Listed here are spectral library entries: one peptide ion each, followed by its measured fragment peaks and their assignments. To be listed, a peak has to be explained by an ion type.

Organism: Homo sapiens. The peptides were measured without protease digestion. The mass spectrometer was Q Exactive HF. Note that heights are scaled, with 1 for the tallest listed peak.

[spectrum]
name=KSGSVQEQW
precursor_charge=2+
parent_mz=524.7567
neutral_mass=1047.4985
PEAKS
84.05 , 0.64 (immonium E-H2O)
84.08 , 0.82 (immonium K-NH3)
101.07 , 0.51 (immonium Q)
102.06 , 0.34 (immonium E)
159.09 , 0.48 (immonium W)
205.10 , 1.00 (y1)
315.15 , 0.23 (y2-H2O)
316.13 , 0.37 (y2-NH3)
431.26 , 0.17 (a5)
441.25 , 0.20 (b5-H2O)
459.26 , 0.33 (b5)
569.31 , 0.17 (b6-H2O)
587.32 , 0.42 (b6)
716.36 , 0.30 (b7)
Estimated confidence: 0.99

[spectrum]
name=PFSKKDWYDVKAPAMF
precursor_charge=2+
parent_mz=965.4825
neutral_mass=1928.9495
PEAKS
136.08 , 0.14 (immonium Y)
141.10 , 0.14 (internal AP-CO)
169.10 , 0.51 (internal AP)
217.13 , 0.17 (a2)
245.13 , 0.14 (b2)
297.13 , 0.36 (y2)
300.14 , 0.44 (internal PAM)
332.16 , 0.18 (b3)
371.18 , 0.17 (internal APAM)
460.26 , 0.20 (b4)
465.22 , 1.00 (y4)
536.25 , 0.32 (y5)
664.35 , 0.21 (y6)
703.37 , 0.17 (b6)
733.38 , 0.21 (b12++)
889.45 , 0.24 (b7)
1052.52 , 0.17 (b8)
1167.54 , 0.48 (b9)
1266.62 , 0.49 (b10)
1394.71 , 0.25 (b11)
1447.72 , 0.42 (b12-H2O)
1465.74 , 0.96 (b12)
Estimated confidence: 0.99

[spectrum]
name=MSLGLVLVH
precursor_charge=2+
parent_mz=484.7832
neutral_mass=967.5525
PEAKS
72.08 , 0.19 (immonium V)
86.10 , 1.00 (immonium L/I)
104.05 , 0.50 (immonium M)
156.08 , 0.44 (y1)
173.13 , 0.08 (internal SL-CO)
191.09 , 0.27 (a2)
201.07 , 0.10 (b2-H2O)
201.12 , 0.04 (internal SL)
213.16 , 0.04 (internal LV)
219.08 , 0.22 (b2)
255.15 , 0.23 (y2)
258.15 , 0.03 (internal SLG)
270.18 , 0.13 (internal GLV)
284.20 , 0.03 (internal LGL)
314.15 , 0.08 (b3-H2O)
368.23 , 0.13 (y3)
383.27 , 0.18 (internal LGLV)
467.30 , 0.09 (y4)
580.38 , 0.05 (y5)
637.40 , 0.21 (y6)
750.49 , 0.07 (y7)
837.52 , 0.04 (y8)
Estimated confidence: 0.99

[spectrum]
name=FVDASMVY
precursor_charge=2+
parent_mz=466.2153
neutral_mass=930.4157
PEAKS
72.08 , 0.85 (immonium V)
104.05 , 0.14 (immonium M)
120.08 , 0.15 (immonium F)
136.08 , 0.56 (immonium Y)
182.08 , 1.00 (y1)
219.08 , 0.03 (internal SM)
219.15 , 0.14 (a2)
247.14 , 0.08 (b2)
256.09 , 0.06 (internal DAS-H2O)
274.10 , 0.07 (internal DAS)
281.15 , 0.07 (y2)
362.17 , 0.09 (b3)
405.14 , 0.06 (internal DASM)
433.21 , 0.06 (b4)
502.23 , 0.07 (b5-H2O)
Estimated confidence: 0.99

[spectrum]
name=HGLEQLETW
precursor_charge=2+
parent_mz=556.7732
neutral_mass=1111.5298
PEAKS
84.05 , 0.20 (immonium E-H2O)
86.10 , 1.00 (immonium L/I)
102.06 , 0.17 (immonium E)
110.07 , 0.26 (immonium H)
159.09 , 0.20 (immonium W)
195.09 , 0.09 (b2)
205.10 , 0.49 (y1)
306.14 , 0.31 (y2)
308.17 , 0.06 (b3)
331.17 , 0.09 (b6-NH3++)
437.22 , 0.13 (b4)
565.27 , 0.36 (b5)
650.36 , 0.09 (a6)
678.36 , 0.19 (b6)
807.40 , 0.29 (b7)
Estimated confidence: 0.99